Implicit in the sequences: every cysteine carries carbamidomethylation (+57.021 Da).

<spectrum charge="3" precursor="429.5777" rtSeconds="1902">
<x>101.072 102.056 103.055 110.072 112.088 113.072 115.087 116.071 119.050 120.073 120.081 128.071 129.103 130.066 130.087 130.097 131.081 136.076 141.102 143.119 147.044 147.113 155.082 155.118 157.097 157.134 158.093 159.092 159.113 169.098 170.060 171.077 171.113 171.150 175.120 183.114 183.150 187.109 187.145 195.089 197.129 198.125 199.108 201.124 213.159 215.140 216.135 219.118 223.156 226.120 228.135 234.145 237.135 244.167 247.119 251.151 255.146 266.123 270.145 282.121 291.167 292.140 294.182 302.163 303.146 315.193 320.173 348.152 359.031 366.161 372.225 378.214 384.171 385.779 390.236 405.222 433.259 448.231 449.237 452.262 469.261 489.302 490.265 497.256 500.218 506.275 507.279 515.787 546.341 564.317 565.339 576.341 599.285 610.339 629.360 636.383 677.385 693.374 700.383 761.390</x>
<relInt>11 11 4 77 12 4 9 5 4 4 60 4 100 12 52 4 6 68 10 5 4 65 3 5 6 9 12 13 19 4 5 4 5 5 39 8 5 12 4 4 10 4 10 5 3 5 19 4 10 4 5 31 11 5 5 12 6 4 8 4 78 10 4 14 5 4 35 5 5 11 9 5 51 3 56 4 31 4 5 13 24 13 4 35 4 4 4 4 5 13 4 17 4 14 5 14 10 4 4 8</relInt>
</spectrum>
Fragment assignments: 147.113 (y(1) +K); 234.145 (y(2) +S); 291.167 (y(3) +G); 390.236 (y(4) +V); 489.302 (y(5) +V); 576.341 (y(6) +S); 677.385 (y(7) +T); 384.171 (b(3) +M(ox)VH); 497.256 (b(4) +I); 610.339 (b(5) +L); 129.103 (y(1)-H2O); 130.087 (y(1)-NH3); 216.135 (y(2)-H2O); 372.225 (y(4)-H2O); 187.109 (y(4)-NH3^2); 183.114 (b(2)-CH4SO); 320.173 (b(3)-CH4SO); 366.161 (b(3)-H2O); 433.259 (b(4)-CH4SO); 546.341 (b(5)-CH4SO); 693.374 (b(6)-H2O); 219.118 (a(2)); 469.261 (a(4)); 110.072 (imm H)
Peptide call: M(ox)VHILTSVVGSK, probability 0.99
PTMs: oxidation on M1; Chemical formula: C56H99N15O17S; Monoisotopic mass: 1285.7064 Da; Matched intensity: 54%; Bond coverage: 9 of 11; From protein: Ataxin-2 (ATXN2, Q99700); Protein's organism: Homo sapiens; Observed mass: 1285.711 Da

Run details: Sample source (organism): Homo sapiens. Recorded for this sample: strain: HUVEC (primary human umbilical vein endothelial cells); material: endothelial cells; treatment: interleukin 1-beta; extract: nuclear protein fraction; method: label-free DDA, Q Exactive. Digestion was done with trypsin. The peptide ions were fragmented by HCD.